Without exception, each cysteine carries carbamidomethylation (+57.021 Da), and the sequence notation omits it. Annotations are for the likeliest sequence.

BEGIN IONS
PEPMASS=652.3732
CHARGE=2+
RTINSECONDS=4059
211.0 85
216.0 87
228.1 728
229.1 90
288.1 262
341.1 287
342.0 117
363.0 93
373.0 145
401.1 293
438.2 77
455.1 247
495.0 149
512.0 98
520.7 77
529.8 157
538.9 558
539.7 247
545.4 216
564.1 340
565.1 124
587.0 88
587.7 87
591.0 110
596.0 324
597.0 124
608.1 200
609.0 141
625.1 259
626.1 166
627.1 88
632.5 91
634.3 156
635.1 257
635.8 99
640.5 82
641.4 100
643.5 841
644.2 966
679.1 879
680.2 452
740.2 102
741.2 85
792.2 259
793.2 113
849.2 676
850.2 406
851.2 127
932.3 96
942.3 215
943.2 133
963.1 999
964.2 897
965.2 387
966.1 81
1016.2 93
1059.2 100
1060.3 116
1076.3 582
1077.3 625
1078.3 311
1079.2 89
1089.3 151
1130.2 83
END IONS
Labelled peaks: y2 = 288.1; y3 = 401.1; y4 = 564.1; y5 = 679.1; y6 = 792.2; y7 = 849.2; y8 = 963.1; y9 = 1076.3; y9++ = 538.9; y10++ = 596.0; b2 = 228.1; b3 = 341.1; b4 = 455.1; b5 = 512.0; b6 = 625.1; b7 = 740.2; b9 = 1016.2; b2-NH3 = 211.0; b4-NH3 = 438.2; b5-NH3 = 495.0; b6-NH3 = 608.1; precursor-H2O++ = 643.5; y4 iso1 = 565.1; y5 iso1 = 680.2; y6 iso1 = 793.2; y7 iso1 = 850.2
Best candidate: ININGIDYILR [secure, 99%]
Monoisotopic mass: 1302.7296 Da
Precursor error: +1.7 ppm
Share of listed intensity explained: 56%
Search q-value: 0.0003
Order taken from the database: L10-R11

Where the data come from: Protein cleavage by trypsin. Fragmentation | CID. Fragment masses are of low resolution, good to about 0.5 m/z.